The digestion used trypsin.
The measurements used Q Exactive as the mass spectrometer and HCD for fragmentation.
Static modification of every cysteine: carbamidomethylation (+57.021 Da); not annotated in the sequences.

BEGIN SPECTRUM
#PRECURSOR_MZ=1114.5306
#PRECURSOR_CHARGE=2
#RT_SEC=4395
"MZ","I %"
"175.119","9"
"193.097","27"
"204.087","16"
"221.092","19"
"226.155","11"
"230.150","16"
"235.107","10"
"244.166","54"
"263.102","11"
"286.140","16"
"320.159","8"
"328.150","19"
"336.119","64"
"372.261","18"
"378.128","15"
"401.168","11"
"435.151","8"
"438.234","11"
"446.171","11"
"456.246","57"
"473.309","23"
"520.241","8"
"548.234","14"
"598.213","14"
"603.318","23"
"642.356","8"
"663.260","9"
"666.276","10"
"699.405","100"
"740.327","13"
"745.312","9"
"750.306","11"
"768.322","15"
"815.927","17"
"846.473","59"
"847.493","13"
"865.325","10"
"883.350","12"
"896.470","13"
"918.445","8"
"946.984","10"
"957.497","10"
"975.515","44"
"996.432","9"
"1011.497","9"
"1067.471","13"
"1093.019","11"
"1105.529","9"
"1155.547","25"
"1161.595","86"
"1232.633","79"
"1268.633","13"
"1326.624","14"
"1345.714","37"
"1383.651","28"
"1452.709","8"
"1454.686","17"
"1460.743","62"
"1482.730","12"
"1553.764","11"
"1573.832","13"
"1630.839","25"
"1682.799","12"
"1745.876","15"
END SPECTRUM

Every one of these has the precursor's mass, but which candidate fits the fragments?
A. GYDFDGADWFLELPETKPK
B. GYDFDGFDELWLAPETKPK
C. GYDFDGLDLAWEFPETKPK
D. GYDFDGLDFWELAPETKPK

It's C: GYDFDGLDLAWEFPETKPK.

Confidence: 99%
Ion assignments: a2+ 193.097; b2+ 221.092; y2-H2O+ 226.155; int TK 230.150; int DF-CO 235.107; y2+ 244.166; int DF 263.102; int DGL 286.140; int PET 328.150; b3+ 336.119; y3+ 372.261; int DFD 378.128; int DGLD 401.168; int DFDG 435.151; int PETK 456.246; y4+ 473.309; b5+ 598.213; y6+ 699.405; a7+ 740.327; b7-H2O+ 750.306; b7+ 768.322; y14++ 815.927; y7+ 846.473; b8+ 883.350; y16++ 946.984; y8-H2O+ 957.497; y8+ 975.515; b9+ 996.432; b10+ 1067.471; parent-H2O++ 1105.529; y9+ 1161.595; y10+ 1232.633; y11+ 1345.714; y12+ 1460.743; y13+ 1573.832; y14+ 1630.839; y15+ 1745.876